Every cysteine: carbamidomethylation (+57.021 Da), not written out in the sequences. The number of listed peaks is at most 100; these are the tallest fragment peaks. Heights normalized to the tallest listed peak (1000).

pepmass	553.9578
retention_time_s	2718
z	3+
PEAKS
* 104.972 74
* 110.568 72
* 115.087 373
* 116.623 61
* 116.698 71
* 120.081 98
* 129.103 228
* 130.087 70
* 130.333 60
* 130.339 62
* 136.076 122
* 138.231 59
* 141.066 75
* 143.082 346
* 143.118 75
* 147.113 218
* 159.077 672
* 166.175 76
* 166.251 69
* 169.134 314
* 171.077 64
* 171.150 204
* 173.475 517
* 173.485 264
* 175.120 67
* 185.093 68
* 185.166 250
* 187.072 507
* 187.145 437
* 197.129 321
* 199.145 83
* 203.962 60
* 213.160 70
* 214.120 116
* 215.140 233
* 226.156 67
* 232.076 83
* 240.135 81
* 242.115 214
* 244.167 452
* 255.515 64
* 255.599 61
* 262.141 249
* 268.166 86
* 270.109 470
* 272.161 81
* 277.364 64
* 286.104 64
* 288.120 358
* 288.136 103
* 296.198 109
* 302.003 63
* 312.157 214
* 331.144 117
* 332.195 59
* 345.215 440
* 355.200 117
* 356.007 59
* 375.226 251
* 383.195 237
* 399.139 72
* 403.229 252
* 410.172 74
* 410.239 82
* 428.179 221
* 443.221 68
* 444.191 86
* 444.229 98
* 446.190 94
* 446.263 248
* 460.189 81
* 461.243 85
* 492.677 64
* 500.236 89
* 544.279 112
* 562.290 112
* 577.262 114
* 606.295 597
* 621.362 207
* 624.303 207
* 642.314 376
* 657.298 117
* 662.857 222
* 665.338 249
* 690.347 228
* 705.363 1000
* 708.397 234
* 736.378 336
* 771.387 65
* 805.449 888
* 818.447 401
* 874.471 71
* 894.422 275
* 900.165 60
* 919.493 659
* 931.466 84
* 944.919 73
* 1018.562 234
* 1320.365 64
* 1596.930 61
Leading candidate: AASTDPVVNPSYITPK - 0.99
Elemental formula: C74H118N18O25 | Error: +0.0 ppm | Explained intensity: 33% | Species: Nitratidesulfovibrio vulgaris | Precursor neutral mass: 1658.852 Da | Residues whose order the peaks leave open: S3-D5, P6-V7, Y12-I13
Marked peaks: y7+ (805.449), y8+ (919.493), y2+ (244.167), y3+ (345.215), b7+ (642.314), a2+ (115.087), b2+ (143.082), y7++ (403.229), y9+ (1018.562), y6+ (708.397), y1-H2O+ (129.103), b5-H2O+ (428.179), y1+ (147.113), int DPV (312.157), b7-H2O+ (624.303), y5+ (621.362), imm Y (136.076), int PSYIT (562.290), int PVV (296.198), b5+ (446.190), int PSYI (461.243), int PVVN (410.239), y1-NH3+ (130.087), y2-H2O+ (226.156)
Probably mixed in: DATLVCALDK (2+, m/z 553.28): b2+ (187.072), y2+ (262.141), b3+ (288.120), y3+ (375.226), y4+ (446.263), y5+ (606.295), y6+ (705.363), y7+ (818.447)

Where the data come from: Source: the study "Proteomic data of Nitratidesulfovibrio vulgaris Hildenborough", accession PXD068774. The material is from Nitratidesulfovibrio vulgaris str. Hildenborough. Enzyme: trypsin. The instrument was Orbitrap Fusion, and the fragmentation method was HCD.